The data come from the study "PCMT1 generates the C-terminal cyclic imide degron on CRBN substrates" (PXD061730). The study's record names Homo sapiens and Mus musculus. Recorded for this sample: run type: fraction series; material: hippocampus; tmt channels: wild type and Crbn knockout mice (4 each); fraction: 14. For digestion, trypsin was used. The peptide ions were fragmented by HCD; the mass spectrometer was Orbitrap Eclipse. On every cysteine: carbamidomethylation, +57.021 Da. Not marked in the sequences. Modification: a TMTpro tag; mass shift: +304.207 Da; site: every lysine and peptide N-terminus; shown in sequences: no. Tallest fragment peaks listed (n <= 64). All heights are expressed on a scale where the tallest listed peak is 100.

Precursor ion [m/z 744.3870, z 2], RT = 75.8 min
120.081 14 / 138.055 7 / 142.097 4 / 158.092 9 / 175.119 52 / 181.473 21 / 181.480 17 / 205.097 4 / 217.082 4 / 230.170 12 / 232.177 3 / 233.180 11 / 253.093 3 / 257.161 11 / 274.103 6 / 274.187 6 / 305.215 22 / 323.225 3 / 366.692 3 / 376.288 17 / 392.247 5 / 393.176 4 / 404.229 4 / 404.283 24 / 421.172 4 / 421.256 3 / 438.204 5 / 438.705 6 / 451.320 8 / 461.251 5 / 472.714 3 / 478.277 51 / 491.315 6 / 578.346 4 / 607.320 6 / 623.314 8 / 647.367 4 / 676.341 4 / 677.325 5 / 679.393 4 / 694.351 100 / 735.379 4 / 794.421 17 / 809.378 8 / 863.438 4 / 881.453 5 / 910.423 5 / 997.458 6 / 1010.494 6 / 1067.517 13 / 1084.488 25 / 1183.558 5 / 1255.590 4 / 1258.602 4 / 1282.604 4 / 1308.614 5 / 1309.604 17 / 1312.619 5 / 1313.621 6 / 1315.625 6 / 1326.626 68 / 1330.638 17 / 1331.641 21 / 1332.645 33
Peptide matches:
* VSSTDSEGFVR: 0.99
Modifications: only the fixed ones
Molecular formula: C57[13C]7H103N15[15N]2O23
Calculated monoisotopic mass: 1486.7588 Da
Error: +0.4 ppm
Intensity explained: 59%
Backbone bonds with an ion: 10 of 10
Source protein: Up-regulator of cell proliferation (Urgcp, Q5NCI0)
Residues the ladder does not order: none
Fragment matches: 175.119 (y1) | 274.187 (y2) | 421.256 (y3) | 478.277 (y4) | 607.320 (y5) | 694.351 (y6) | 809.378 (y7) | 910.423 (y8) | 997.458 (y9) | 1084.488 (y10) | 404.283 (b1) | 491.315 (b2) | 578.346 (b3) | 679.393 (b4) | 794.421 (b5) | 881.453 (b6) | 1010.494 (b7) | 1067.517 (b8) | 158.092 (y1-NH3) | 257.161 (y2-NH3) | 404.229 (y3-NH3) | 461.251 (y4-NH3) | 676.341 (y6-H2O) | 677.325 (y6-NH3) | 863.438 (b6-H2O) | 376.288 (a1) | 735.379 (p-H2O^2+) | 205.097 (internal GF) | 217.082 (internal TD) | 274.103 (internal SEG) | 421.172 (internal SEGF) | 120.081 (imm(F)) | 305.215 (whole tag)